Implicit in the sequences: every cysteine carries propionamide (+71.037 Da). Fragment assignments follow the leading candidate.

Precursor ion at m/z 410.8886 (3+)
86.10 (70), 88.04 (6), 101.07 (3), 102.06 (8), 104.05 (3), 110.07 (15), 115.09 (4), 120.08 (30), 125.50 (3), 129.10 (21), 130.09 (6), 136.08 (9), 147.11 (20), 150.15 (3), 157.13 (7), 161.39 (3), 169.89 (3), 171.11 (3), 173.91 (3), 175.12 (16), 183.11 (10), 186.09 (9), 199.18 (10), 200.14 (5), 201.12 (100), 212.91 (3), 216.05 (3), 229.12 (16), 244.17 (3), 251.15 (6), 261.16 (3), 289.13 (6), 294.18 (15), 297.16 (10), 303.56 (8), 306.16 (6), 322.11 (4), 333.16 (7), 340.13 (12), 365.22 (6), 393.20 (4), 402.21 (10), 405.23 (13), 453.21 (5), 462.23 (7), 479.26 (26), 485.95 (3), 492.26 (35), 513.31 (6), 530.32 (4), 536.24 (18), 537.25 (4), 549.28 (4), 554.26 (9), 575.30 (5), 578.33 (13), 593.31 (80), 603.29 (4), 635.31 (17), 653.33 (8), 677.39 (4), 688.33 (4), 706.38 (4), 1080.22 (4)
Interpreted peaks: 147.11 is y1+ +K, 294.18 is y2+ +F, 365.22 is y3+ +A, 183.11 is y3++, 479.26 is y4+ +N, 578.33 is y5+ +V, 677.39 is y6+ +V, 340.13 is b3+ +SDH, 453.21 is b4+ +L, 554.26 is b5+ +T, 653.33 is b6+ +V, 129.10 is y1-H2O+, 130.09 is y1-NH3+, 462.23 is y4-NH3+, 322.11 is b3-H2O+, 536.24 is b5-H2O+, 635.31 is b6-H2O+, 333.16 is internal-NAF, 86.10 is Imm-L/I, 88.04 is Imm-D, 110.07 is Imm-H, 120.08 is Imm-F
Suggested sequence: SDHLTVVNAFK - almost certain, 99%
Monoisotopic mass: 1229.6404 Da | Mass error: +2.9 ppm | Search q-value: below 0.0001 | Protein match: ATP-dependent DNA/RNA helicase DHX36 (DHX36, Q05B79) | Organism: Bos taurus | Order not shown by the fragments: S1-H3

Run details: This one is from Bos taurus. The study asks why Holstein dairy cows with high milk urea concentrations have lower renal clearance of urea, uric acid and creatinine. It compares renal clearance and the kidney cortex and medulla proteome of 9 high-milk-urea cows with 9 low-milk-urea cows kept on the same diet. Sample details: strain: German Holstein; material: kidney cortex and medulla; medium: total mixed ration, 15% crude protein. Digestion was done with trypsin. Instrument | Q Exactive HF.